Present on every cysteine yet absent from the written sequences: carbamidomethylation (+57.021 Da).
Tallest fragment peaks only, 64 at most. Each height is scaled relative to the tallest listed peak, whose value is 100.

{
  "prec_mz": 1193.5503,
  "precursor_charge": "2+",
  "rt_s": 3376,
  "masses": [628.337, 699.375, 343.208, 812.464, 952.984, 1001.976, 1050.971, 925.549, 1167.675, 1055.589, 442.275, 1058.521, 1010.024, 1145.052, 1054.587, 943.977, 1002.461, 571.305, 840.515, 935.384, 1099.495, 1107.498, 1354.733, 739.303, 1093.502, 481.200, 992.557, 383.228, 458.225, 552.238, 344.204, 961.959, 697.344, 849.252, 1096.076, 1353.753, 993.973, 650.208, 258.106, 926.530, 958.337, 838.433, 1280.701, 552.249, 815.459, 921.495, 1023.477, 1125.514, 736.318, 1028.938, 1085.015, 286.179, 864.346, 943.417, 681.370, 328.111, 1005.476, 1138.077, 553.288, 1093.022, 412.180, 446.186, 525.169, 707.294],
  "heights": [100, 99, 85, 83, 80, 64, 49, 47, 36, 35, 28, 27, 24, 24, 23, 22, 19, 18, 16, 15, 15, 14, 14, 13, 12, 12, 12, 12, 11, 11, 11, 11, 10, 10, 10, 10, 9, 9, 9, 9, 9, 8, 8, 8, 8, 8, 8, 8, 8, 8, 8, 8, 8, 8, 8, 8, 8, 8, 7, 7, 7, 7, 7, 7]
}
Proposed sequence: TALPTSGS(ph)S(ph)AGELELLAGEVPAR, medium or TALPTS(ph)GSS(ph)AGELELLAGEVPAR, very low or TALPT(ph)SGSS(ph)AGELELLAGEVPAR, very low
The fragments leave the site open.
Protein match: Epsin-1 (EPN1, Q9Y6I3)
Location: 412-434
Species: Homo sapiens
Measured neutral mass: 2385.086 Da
Annotated peaks (first sequence):
mz,ion
258.106,internal AGE
286.179,b(3)
343.208,y(3)
383.228,b(4)
442.275,y(4)
553.288,b(6)-H2O
571.305,b(6)
628.337,b(7)
681.370,y(7)-H2O
697.344,b(8)-H3PO4
699.375,y(7)
812.464,y(8)
864.346,b(9)-H3PO4
925.549,y(9)
935.384,b(10)-H3PO4
943.417,y(18)-NH3²⁺
1001.976,y(20)-H3PO4²⁺
1050.971,y(20)²⁺
1054.587,y(10)
1058.521,y(21)-H3PO4²⁺
1107.498,y(21)²⁺
1167.675,y(11)
1353.753,y(13)

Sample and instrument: The sample originates from Homo sapiens. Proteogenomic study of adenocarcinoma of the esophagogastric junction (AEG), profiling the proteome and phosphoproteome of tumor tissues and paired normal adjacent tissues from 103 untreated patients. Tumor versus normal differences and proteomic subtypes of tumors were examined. The protease here was trypsin. The instrument used was autoflex.